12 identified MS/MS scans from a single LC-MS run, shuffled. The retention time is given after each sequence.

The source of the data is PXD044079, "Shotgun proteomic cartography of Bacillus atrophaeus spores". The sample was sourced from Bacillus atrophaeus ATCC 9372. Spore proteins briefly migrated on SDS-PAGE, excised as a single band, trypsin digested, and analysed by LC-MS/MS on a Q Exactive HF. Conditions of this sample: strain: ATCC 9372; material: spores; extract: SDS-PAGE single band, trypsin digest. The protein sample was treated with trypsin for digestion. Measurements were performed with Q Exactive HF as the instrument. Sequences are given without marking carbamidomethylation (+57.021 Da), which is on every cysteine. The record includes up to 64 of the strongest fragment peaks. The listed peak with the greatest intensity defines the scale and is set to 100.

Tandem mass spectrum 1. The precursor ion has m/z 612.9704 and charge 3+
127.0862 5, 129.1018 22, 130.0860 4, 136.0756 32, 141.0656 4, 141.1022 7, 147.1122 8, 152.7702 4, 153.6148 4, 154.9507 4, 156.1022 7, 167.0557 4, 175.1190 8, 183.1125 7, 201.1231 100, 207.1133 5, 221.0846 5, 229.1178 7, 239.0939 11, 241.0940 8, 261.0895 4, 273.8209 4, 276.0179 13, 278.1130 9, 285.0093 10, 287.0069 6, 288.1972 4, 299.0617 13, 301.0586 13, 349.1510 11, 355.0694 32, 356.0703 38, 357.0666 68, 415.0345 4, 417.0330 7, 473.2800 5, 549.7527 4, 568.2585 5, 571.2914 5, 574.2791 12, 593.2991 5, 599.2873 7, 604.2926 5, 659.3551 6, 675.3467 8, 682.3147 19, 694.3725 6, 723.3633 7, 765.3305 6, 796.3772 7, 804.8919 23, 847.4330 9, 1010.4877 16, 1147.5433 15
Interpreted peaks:
- 147.1122: y1
- 675.3467: y5
- 847.4330: y7
- 1010.4877: y8
- 1147.5433: y9
- 574.2791: y9++
- 723.3633: y12++
- 804.8919: y13++
- 229.1178: b2
- 796.3772: b13++
- 129.1018: y1-H2O
- 130.0860: y1-NH3
- 201.1231: a2
- 349.1510: int. YNA
- 136.0756: imm(Y)
Proposed peptides:
1. DIYNALHYTAYEHVK (confidence 0.99)
Eluted at 77.2 min

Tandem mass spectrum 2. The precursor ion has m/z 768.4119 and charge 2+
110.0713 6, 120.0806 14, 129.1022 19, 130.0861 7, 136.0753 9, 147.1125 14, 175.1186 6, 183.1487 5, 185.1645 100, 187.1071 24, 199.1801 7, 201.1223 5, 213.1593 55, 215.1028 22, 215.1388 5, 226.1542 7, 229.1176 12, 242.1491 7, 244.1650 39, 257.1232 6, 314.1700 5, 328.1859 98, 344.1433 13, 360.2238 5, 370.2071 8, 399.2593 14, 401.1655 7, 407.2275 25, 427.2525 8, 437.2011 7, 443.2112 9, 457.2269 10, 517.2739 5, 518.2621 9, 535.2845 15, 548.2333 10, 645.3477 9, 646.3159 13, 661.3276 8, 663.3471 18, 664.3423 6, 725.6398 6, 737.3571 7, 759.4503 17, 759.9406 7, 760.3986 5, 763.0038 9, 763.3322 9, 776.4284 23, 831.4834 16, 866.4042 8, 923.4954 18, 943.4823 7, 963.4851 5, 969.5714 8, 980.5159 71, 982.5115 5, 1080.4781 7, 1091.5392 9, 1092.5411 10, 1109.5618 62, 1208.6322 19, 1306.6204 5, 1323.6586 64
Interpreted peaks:
- 147.1125: y1
- 244.1650: y2
- 407.2275: y3
- 535.2845: y4
- 663.3471: y5
- 776.4284: y6
- 923.4954: y7
- 980.5159: y8
- 1109.5618: y9
- 1208.6322: y10
- 1323.6586: y11
- 213.1593: b2
- 328.1859: b3
- 427.2525: b4
- 129.1022: y1-H2O
- 130.0861: y1-NH3
- 226.1542: y2-H2O
- 517.2739: y4-H2O
- 518.2621: y4-NH3
- 646.3159: y5-NH3
- 963.4851: y8-NH3
- 1091.5392: y9-H2O
- 1092.5411: y9-NH3
- 1306.6204: y11-NH3
- 185.1645: a2
- 399.2593: a4
- 187.1071: int. VD-CO
- 201.1223: int. VE-CO
- 215.1028: int. VD
- 229.1176: int. VE
- 242.1491: int. LQ
- 257.1232: int. QQ
- 314.1700: int. VDV
- 344.1433: int. DVE
- 370.2071: int. LQQ
- 401.1655: int. DVEG
- 443.2112: int. VDVE
- 120.0806: imm(F)
- 136.0753: imm(Y)
Proposed peptides:
1. IVDVEGFLQQYPK (confidence 0.99)
Eluted at 109.2 min

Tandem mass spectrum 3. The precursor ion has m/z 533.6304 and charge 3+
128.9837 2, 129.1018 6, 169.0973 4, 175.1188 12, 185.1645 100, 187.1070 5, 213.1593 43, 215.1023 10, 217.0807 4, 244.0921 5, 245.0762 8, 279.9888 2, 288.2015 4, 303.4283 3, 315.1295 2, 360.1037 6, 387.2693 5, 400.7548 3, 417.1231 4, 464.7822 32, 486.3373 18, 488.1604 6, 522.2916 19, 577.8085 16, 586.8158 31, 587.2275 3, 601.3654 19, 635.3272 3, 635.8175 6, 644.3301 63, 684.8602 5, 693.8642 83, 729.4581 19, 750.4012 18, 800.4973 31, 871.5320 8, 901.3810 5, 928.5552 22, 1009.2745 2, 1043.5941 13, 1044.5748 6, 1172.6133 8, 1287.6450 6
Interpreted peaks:
- 175.1188: y1
- 288.2015: y2
- 387.2693: y3
- 486.3373: y4
- 601.3654: y5
- 729.4581: y6
- 800.4973: y7
- 400.7548: y7++
- 871.5320: y8
- 928.5552: y9
- 464.7822: y9++
- 1043.5941: y10
- 522.2916: y10++
- 1172.6133: y11
- 586.8158: y11++
- 1287.6450: y12
- 644.3301: y12++
- 693.8642: y13++
- 750.4012: y14++
- 213.1593: b2
- 577.8085: y11-H2O++
- 635.3272: y12-H2O++
- 635.8175: y12-NH3++
- 684.8602: y13-H2O++
- 185.1645: a2
- 187.1070: int. VD-CO
- 215.1023: int. VD
- 217.0807: int. DE-CO
- 244.0921: int. DGA
- 245.0762: int. DE
- 315.1295: int. DGAA
- 360.1037: int. DED
- 417.1231: int. DEDG
Proposed peptides:
1. VLVDEDGAAKDVVIR (confidence 0.99)
Eluted at 67.9 min

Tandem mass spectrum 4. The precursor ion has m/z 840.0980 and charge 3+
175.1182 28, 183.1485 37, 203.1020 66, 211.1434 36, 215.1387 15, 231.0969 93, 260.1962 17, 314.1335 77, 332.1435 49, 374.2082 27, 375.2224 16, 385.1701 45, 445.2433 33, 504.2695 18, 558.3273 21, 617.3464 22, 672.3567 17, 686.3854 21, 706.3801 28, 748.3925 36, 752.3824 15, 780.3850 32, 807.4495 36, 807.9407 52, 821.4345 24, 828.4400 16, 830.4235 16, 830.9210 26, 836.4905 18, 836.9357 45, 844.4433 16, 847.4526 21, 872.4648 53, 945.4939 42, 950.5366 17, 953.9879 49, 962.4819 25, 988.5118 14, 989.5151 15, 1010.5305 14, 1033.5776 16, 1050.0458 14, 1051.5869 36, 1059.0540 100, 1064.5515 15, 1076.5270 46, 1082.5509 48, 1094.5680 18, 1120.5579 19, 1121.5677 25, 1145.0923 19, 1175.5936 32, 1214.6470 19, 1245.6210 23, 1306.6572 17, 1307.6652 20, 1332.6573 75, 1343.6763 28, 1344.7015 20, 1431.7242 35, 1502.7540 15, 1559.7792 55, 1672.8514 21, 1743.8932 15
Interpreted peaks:
- 260.1962: y2
- 375.2224: y3
- 504.2695: y4
- 617.3464: y5
- 748.3925: y6
- 847.4526: y7
- 962.4819: y8
- 1076.5270: y9
- 1175.5936: y10
- 836.4905: b8
- 950.5366: b10
- 1051.5869: b11
- 1214.6470: b12
- 1343.6763: b13
- 672.3567: b13++
- 830.4235: y7-NH3
- 1033.5776: b11-H2O
Proposed peptides:
1. GGLLRPIEGGTYEVNDVMIEDLK (confidence 0.99)
Eluted at 108.3 min

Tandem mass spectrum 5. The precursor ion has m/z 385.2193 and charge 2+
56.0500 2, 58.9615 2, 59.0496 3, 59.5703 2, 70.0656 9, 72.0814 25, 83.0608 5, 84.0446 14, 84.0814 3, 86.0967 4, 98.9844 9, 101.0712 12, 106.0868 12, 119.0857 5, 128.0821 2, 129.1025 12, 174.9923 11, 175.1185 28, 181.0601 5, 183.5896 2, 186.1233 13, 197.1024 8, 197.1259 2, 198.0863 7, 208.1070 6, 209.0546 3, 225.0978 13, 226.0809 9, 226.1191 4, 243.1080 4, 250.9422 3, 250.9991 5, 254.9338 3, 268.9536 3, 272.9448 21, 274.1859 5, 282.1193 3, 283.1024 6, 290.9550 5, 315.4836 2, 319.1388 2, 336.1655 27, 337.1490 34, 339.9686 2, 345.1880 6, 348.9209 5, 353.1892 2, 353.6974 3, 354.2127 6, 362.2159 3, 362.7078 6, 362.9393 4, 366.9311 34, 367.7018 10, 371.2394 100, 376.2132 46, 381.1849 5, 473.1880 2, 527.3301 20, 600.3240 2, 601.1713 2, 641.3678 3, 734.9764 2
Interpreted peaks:
- 175.1185: y1
- 274.1859: y2
- 371.2394: y3
- 527.3301: y5
- 641.3678: y6
- 243.1080: b2
- 354.2127: y3-NH3
- 225.0978: b2-H2O
- 226.0809: b2-NH3
- 282.1193: b3-H2O
- 283.1024: b3-NH3
- 381.1849: b4-H2O
- 101.0712: a1
- 376.2132: prec-H2O++
- 197.1259: int. VP
- 70.0656: imm(P)
- 72.0814: imm(V)
- 84.0446: imm(Q-NH3)
Proposed peptides:
1. QNGVPVR (confidence 0.99)
Eluted at 20.3 min

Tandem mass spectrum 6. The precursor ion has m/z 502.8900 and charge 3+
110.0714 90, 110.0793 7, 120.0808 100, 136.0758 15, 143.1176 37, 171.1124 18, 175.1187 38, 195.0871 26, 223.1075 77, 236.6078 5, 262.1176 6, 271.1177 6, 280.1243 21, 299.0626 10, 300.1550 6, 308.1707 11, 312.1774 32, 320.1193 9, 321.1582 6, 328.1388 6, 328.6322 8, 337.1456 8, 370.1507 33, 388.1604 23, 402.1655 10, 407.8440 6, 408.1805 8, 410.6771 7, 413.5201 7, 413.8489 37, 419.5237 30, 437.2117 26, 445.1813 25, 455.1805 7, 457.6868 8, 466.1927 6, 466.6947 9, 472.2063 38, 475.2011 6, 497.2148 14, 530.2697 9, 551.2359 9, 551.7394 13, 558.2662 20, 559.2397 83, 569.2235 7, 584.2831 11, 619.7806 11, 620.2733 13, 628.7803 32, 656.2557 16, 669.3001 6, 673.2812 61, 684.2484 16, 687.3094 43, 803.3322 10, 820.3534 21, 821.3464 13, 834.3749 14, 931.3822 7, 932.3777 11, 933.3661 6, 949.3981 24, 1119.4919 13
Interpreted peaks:
- 175.1187: y1
- 312.1774: y2
- 472.2063: y3
- 236.6078: y3++
- 559.2397: y4
- 280.1243: y4++
- 673.2812: y5
- 337.1456: y5++
- 820.3534: y6
- 410.6771: y6++
- 949.3981: y7
- 475.2011: y7++
- 1119.4919: y9
- 628.7803: y10++
- 419.5237: y10+++
- 388.1604: b3
- 445.1813: b4
- 558.2662: b5
- 687.3094: b6
- 834.3749: b7
- 455.1805: y3-NH3
- 271.1177: y4-H2O++
- 656.2557: y5-NH3
- 328.1388: y5-H2O++
- 328.6322: y5-NH3++
- 803.3322: y6-NH3
- 402.1655: y6-NH3++
- 932.3777: y7-NH3
- 551.7394: y9-NH3++
- 619.7806: y10-H2O++
- 620.2733: y10-NH3++
- 370.1507: b3-H2O
- 669.3001: b6-H2O
- 931.3822: b8-NH3
- 466.1927: b8-NH3++
- 223.1075: a2
- 530.2697: a5
- 497.2148: prec-NH3+++
- 143.1176: int. GI-CO
- 171.1124: int. GI
- 195.0871: int. HG
- 262.1176: int. FN
- 300.1550: int. GIE
- 308.1707: int. HGI
- 437.2117: int. HGIE
- 110.0714: imm(H)
- 120.0808: imm(F)
- 136.0758: imm(Y)
Proposed peptides:
1. SYHGIEFNSCHR (confidence 0.99)
Eluted at 34.6 min

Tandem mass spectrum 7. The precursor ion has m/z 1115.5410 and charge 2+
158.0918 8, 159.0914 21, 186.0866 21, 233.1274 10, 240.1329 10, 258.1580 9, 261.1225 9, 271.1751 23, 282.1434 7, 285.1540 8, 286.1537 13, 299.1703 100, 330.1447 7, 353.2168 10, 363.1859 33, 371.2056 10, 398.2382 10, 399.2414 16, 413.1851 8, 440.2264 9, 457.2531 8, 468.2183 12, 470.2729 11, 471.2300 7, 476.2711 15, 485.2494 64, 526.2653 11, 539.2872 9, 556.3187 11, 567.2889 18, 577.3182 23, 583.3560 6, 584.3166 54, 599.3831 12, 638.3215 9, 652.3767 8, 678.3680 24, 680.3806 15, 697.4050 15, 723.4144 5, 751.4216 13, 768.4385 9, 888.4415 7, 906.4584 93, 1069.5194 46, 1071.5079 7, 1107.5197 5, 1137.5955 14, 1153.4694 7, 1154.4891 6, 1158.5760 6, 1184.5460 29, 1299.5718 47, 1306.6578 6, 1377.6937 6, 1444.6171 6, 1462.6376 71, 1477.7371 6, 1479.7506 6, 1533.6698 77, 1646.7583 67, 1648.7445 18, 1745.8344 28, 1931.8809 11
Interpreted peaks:
- 363.1859: y3
- 476.2711: y4
- 577.3182: y5
- 678.3680: y6
- 906.4584: y8
- 1069.5194: y9
- 1184.5460: y10
- 1299.5718: y11
- 1462.6376: y12
- 1533.6698: y13
- 1646.7583: y14
- 1745.8344: y15
- 186.0866: b2
- 299.1703: b3
- 485.2494: b4
- 584.3166: b5
- 697.4050: b6
- 768.4385: b7
- 888.4415: y8-H2O
- 1444.6171: y12-H2O
- 282.1434: b3-NH3
- 468.2183: b4-NH3
- 567.2889: b5-NH3
- 680.3806: b6-NH3
- 158.0918: a2
- 271.1751: a3
- 457.2531: a4
- 556.3187: a5
- 233.1274: int. YP-CO
- 258.1580: int. WV-CO
- 261.1225: int. YP
- 286.1537: int. WV
- 330.1447: int. PMT
- 371.2056: int. ALW
- 399.2414: int. LWV
- 470.2729: int. ALWV
- 159.0914: imm(W)
Proposed peptides:
1. NALWVLAYDDYPMTTISEK (confidence 0.99)
Eluted at 116.3 min

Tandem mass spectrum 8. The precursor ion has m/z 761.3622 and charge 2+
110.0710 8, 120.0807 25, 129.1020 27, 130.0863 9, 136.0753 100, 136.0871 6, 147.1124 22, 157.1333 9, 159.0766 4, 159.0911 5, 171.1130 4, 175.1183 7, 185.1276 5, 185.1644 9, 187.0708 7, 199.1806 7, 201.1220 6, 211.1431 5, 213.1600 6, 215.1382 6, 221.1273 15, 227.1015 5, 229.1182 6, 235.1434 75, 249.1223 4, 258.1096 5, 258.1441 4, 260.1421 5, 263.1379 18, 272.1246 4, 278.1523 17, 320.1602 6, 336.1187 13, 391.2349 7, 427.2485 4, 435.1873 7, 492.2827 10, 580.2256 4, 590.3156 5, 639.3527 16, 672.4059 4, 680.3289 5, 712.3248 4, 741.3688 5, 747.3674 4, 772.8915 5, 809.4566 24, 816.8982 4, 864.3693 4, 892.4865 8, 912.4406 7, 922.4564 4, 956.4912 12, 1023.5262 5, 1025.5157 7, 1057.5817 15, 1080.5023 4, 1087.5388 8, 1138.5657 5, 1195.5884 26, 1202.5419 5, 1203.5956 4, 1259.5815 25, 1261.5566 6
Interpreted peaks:
- 147.1124: y1
- 278.1523: y2
- 391.2349: y3
- 492.2827: y4
- 639.3527: y5
- 809.4566: y7
- 956.4912: y8
- 1087.5388: y9
- 1259.5815: y11
- 263.1379: b2
- 320.1602: b3
- 435.1873: b4
- 129.1020: y1-H2O
- 130.0863: y1-NH3
- 260.1421: y2-H2O
- 1138.5657: y10-CH4SO
- 1195.5884: y11-CH4SO
- 235.1434: a2
- 171.1130: int. GL
- 215.1382: int. TI
- 221.1273: int. FT-CO
- 249.1223: int. FT
- 336.1187: int. YGD
- 120.0807: imm(F)
- 136.0753: imm(Y)
Proposed peptides:
1. VYGDMM(ox)GLFTIMK (confidence 0.98)
Eluted at 112.8 min

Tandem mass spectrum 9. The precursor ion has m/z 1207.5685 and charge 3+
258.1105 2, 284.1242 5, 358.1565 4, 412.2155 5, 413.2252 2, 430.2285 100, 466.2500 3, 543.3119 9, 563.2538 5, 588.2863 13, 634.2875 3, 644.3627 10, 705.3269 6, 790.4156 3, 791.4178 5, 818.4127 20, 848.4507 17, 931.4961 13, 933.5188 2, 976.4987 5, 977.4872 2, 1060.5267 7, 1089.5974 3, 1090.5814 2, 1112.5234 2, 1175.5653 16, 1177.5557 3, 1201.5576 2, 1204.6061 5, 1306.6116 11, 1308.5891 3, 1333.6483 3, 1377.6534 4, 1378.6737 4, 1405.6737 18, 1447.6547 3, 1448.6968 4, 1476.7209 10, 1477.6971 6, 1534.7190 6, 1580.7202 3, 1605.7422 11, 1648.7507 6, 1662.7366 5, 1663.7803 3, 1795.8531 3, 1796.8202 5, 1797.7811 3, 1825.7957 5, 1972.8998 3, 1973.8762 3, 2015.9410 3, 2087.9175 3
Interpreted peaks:
- 430.2285: y4
- 543.3119: y5
- 644.3627: y6
- 791.4178: y7
- 848.4507: y8
- 976.4987: y9
- 1089.5974: y10
- 1204.6061: y11
- 1333.6483: y12
- 1534.7190: y14
- 1648.7507: y15
- 1795.8531: y16
- 2015.9410: y18
- 563.2538: b5
- 634.2875: b6
- 705.3269: b7
- 818.4127: b8
- 931.4961: b9
- 466.2500: b9++
- 1060.5267: b10
- 1175.5653: b11
- 588.2863: b11++
- 1306.6116: b12
- 1405.6737: b13
- 1476.7209: b14
- 1605.7422: b15
- 1972.8998: b18
- 412.2155: y4-H2O
- 790.4156: a8
- 1201.5576: prec-H2O+++
- 284.1242: int. PDA
- 358.1565: int. IED
Proposed peptides:
1. SGRFDAAIIEDMVAEGYFNSNEDLQGFTIPDAK (confidence 0.99)
Eluted at 119.0 min

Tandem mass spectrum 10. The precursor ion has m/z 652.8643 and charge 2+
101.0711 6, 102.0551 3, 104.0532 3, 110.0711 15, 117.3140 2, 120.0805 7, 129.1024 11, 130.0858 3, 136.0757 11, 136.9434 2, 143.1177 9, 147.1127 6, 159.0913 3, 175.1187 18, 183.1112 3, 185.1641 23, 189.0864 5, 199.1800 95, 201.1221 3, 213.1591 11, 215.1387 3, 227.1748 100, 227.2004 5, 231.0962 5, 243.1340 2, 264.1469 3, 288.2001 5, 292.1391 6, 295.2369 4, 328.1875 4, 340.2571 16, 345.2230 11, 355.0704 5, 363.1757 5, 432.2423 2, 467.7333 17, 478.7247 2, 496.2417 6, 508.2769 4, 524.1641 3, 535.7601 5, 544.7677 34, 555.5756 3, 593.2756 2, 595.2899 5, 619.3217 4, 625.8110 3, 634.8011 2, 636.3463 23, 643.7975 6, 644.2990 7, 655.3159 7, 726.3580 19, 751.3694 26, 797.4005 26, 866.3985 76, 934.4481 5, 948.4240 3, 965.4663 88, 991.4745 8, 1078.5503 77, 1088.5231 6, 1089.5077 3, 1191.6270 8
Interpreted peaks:
- 175.1187: y1
- 288.2001: y2
- 345.2230: y3
- 636.3463: y5
- 751.3694: y6
- 866.3985: y7
- 965.4663: y8
- 1078.5503: y9
- 1191.6270: y10
- 227.1748: b2
- 340.2571: b3
- 619.3217: y5-NH3
- 199.1800: a2
- 185.1641: int. IV-CO
- 213.1591: int. IV
- 328.1875: int. IVD
- 101.0711: imm(Q)
- 136.0757: imm(Y)
Proposed peptides:
1. ILIVDDQYGIR (confidence 0.99)
Eluted at 91.7 min

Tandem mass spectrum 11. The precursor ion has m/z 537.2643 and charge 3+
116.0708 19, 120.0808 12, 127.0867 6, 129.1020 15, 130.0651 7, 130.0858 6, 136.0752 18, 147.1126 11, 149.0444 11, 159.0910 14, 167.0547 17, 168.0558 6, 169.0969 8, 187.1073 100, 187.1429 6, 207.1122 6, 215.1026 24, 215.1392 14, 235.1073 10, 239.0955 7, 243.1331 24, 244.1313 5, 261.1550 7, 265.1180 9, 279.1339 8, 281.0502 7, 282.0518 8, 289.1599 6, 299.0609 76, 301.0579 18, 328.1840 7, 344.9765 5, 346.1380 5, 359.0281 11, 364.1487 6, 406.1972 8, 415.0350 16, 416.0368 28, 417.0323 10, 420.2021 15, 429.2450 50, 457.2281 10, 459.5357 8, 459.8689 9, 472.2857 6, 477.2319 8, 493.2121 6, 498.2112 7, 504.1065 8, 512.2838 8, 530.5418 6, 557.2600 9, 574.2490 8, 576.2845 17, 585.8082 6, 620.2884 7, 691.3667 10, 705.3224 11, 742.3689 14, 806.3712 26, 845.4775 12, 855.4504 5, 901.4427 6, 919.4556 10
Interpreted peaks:
- 147.1126: y1
- 261.1550: y2
- 429.2450: y4
- 576.2845: y5
- 705.3224: y6
- 806.3712: y7
- 919.4556: y8
- 215.1026: b2
- 328.1840: b3
- 457.2281: b4
- 620.2884: b5
- 129.1020: y1-H2O
- 130.0858: y1-NH3
- 244.1313: y2-NH3
- 512.2838: y5-CH4SO
- 742.3689: y7-CH4SO
- 855.4504: y8-CH4SO
- 901.4427: y8-H2O
- 187.1073: a2
- 346.1380: int. EYA-H2O
- 364.1487: int. EYA
- 406.1972: int. IEY
- 477.2319: int. IEYA
- 136.0752: imm(Y)
Proposed peptides:
1. DVIEYALTEM(ox)PANK (confidence 0.99)
Eluted at 93.8 min

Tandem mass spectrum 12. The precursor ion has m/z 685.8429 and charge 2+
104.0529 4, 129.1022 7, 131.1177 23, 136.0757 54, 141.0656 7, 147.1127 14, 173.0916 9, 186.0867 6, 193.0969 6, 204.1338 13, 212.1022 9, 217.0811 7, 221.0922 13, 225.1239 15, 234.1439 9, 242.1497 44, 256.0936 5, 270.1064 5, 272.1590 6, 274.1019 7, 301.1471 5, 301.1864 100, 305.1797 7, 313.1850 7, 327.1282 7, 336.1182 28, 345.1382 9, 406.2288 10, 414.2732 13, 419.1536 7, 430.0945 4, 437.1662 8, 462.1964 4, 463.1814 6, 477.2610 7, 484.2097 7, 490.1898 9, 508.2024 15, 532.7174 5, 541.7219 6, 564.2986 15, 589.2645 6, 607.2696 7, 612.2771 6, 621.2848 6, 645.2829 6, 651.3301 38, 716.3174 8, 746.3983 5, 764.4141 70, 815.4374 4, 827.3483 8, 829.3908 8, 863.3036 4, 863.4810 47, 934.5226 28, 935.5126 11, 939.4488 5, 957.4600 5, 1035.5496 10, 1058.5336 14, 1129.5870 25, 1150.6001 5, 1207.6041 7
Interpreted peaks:
- 147.1127: y1
- 234.1439: y2
- 305.1797: y3
- 406.2288: y4
- 477.2610: y5
- 564.2986: y6
- 651.3301: y7
- 764.4141: y8
- 863.4810: y9
- 934.5226: y10
- 1150.6001: y12
- 1207.6041: y13
- 221.0922: b2
- 336.1182: b3
- 437.1662: b4
- 508.2024: b5
- 607.2696: b6
- 129.1022: y1-H2O
- 746.3983: y8-H2O
- 419.1536: b4-H2O
- 490.1898: b5-H2O
- 589.2645: b6-H2O
- 193.0969: a2
- 173.0916: int. TA
- 217.0811: int. DT
- 256.0936: int. GDT-H2O
- 272.1590: int. TAV
- 274.1019: int. GDT
- 345.1382: int. GDTA
- 136.0757: imm(Y)
Proposed peptides:
1. YGDTAVLSSATASK (confidence 0.99)
Probably co-isolated: LQAGGESSNIIPGK (2+), giving y2 204.1338, b2 242.1497, y3 301.1864, b3 313.1850, y4 414.2732, b10 957.4600, y12 1129.5870
Eluted at 56.1 min